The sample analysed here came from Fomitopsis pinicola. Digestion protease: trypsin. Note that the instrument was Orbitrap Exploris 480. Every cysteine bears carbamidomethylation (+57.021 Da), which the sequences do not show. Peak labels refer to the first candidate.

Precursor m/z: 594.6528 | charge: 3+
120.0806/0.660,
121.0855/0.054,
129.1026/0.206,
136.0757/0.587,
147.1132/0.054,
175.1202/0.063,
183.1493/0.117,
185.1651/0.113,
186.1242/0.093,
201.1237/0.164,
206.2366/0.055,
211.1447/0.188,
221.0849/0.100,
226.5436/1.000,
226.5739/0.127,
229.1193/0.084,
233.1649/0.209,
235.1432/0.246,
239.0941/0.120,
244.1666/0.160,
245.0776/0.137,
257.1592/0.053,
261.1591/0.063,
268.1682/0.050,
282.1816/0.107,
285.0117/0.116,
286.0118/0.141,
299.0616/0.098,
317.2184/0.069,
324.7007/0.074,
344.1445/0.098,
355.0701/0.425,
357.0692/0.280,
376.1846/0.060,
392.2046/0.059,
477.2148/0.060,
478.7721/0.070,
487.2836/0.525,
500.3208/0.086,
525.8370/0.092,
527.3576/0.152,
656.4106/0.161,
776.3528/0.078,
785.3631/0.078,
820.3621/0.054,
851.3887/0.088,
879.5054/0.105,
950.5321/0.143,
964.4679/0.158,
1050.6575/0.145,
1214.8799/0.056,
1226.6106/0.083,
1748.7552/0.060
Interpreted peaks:
  120.0806 Imm-F
  121.0855 Imm-F 13C
  129.1026 y(1)-H2O
  147.1132 y(1)
  233.1649 a(2)
  261.1591 b(2)
  317.2184 y(3)
  376.1846 b(3)
  527.3576 y(5)
  879.5054 y(8)
  950.5321 y(9)
Proposed sequence: FLDLDEVASQHPLGLK
Confidence in the match: 90%
Other contenders: none
PTMs: none; Calculated mass: 1780.9359 Da; Precursor mass error: +0.3 ppm; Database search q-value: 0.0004; Precursor neutral mass: 1780.937 Da; Stretches of unproven order: F1-L2, L4-V7, S9-H11, P12-L13, G14-L15